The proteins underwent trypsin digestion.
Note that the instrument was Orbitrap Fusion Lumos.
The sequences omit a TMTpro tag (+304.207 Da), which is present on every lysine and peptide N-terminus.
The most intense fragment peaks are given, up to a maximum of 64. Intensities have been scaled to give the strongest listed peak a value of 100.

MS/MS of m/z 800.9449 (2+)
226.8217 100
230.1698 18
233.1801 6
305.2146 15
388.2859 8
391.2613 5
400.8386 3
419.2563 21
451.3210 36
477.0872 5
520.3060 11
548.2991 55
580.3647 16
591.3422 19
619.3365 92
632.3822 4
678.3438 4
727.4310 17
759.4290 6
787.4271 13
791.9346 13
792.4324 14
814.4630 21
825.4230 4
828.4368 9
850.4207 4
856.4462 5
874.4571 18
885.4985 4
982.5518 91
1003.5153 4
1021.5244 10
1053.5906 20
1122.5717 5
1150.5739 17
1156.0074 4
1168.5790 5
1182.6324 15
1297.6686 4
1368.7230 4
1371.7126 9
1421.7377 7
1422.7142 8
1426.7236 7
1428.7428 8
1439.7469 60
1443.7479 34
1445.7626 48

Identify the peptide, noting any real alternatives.
NEAPASFEK (99%)

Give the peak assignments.
451.3210 y1 | 580.3647 y2 | 727.4310 y3 | 814.4630 y4 | 885.4985 y5 | 982.5518 y6 | 1053.5906 y7 | 1182.6324 y8 | 419.2563 b1 | 548.2991 b2 | 619.3365 b3 | 787.4271 b5 | 874.4571 b6 | 1021.5244 b7 | 1150.5739 b8 | 856.4462 b6-18 | 1003.5153 b7-18 | 391.2613 a1 | 520.3060 a2 | 591.3422 a3 | 759.4290 a5 | 1122.5717 a8 | 791.9346 precursor-18^2 | 792.4324 precursor-17^2 | 305.2146 cleaved tag

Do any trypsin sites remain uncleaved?
Missed sites: 0.

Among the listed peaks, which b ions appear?
b1, b2, b3, b5, b6, b7 and b8.

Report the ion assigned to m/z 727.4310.
At m/z 727.4310 the ion is y3, which denotes the last 3 residues (FEK), charge 1+.

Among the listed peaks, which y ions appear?
y1, y2, y3, y4, y5, y6, y7 and y8.